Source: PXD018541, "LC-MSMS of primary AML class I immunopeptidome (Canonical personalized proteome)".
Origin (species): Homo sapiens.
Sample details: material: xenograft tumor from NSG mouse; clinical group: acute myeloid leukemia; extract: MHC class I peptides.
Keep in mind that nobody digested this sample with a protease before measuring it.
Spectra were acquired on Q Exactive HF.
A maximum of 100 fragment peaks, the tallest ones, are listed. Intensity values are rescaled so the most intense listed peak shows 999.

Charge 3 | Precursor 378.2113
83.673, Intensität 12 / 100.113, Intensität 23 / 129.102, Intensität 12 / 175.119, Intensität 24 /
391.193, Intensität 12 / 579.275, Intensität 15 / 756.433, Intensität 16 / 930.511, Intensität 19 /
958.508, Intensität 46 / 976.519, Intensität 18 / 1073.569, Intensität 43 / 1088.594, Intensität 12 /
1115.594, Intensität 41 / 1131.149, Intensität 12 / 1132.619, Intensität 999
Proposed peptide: RRLQSTSER
Reliability: 90%
Could also be: -
Calculated mass: 1131.6109 Da
Matched intensity: 87%
Backbone bonds with an ion: 4 of 8
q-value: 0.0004
Peak identities: 175.119 is y1, 391.193 is y3, 579.275 is y5, 930.511 is a8, 958.508 is b8, 976.519 is y8, 1132.619 is parent